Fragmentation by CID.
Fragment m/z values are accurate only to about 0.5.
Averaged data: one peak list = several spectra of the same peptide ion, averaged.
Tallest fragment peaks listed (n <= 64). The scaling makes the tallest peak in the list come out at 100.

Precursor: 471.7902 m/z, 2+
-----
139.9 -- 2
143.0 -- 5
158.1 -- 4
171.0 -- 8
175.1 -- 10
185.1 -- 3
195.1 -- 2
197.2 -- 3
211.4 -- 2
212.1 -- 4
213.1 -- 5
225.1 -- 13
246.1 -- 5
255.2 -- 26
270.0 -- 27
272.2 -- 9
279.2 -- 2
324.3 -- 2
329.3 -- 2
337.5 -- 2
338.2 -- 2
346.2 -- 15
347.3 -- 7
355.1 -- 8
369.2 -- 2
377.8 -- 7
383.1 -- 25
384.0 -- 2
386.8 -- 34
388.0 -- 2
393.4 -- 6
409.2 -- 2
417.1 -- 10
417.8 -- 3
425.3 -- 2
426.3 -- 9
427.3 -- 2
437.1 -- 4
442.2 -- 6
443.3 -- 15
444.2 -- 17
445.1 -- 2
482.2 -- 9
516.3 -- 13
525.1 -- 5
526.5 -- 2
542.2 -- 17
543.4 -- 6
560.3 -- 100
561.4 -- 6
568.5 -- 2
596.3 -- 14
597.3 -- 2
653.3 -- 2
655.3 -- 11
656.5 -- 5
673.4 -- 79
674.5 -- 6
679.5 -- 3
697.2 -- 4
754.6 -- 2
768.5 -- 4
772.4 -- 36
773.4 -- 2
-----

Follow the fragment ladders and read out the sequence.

For the precursor at m/z 471.7902 in charge state 2+, the neutral mass is 941.566 Da.

y-ion series, C-terminus onward, starting at 19.018 (water plus a proton):
y1 175.1: +156.1 = R
y2 246.1: +71.0 = A
y ion 560.3: +314.2 = a gap that fits K/Q + W (order open)
y ion 673.4: +113.1 = L/I
y ion 772.4: +99.0 = V
Delta (MH+ - last y): 170.2 = a gap that fits A + V, or G + L/I (order open)

b-ion series, N-terminus onward, starting at 1.007 (a proton):
b2 171.0: +170.0 = a gap that fits A + V, or G + L/I (order open)
b3 270.0: +99.0 = V
b4 383.1: +113.1 = L/I
b5 482.2: +99.1 = V
b6 596.3: +114.1 = N
b7 697.2: +100.9 = T
b8 768.5: +71.3 = A
The whole peptide (MH+ - H2O) lies 156.1 above the last b ion, matching R

These singly charged ions give only part of the sequence: [gap 170.0]VLVNTAR. I and L are not distinguished.

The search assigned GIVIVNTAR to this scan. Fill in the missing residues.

170.0: GI, 170.106 by calculation
Calculated mass 941.566 Da; observed 941.566 Da.

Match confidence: very strong
Peak annotations: 143.0 -> a2; 158.1 -> y1-NH3; 171.0 -> b2; 175.1 -> y1; 246.1 -> y2; 270.0 -> b3; 383.1 -> b4; 384.0 -> b4 isotope; 386.8 -> y7++; 443.3 -> y8++ or y4-H2O; 444.2 -> y4-NH3; 445.1 -> y4-NH3 isotope; 482.2 -> b5; 542.2 -> y5-H2O; 560.3 -> y5; 561.4 -> y5 isotope; 596.3 -> b6; 597.3 -> b6 isotope; 655.3 -> y6-H2O; 673.4 -> y6; 674.5 -> y6 isotope; 697.2 -> b7; 768.5 -> b8; 772.4 -> y7; 773.4 -> y7 isotope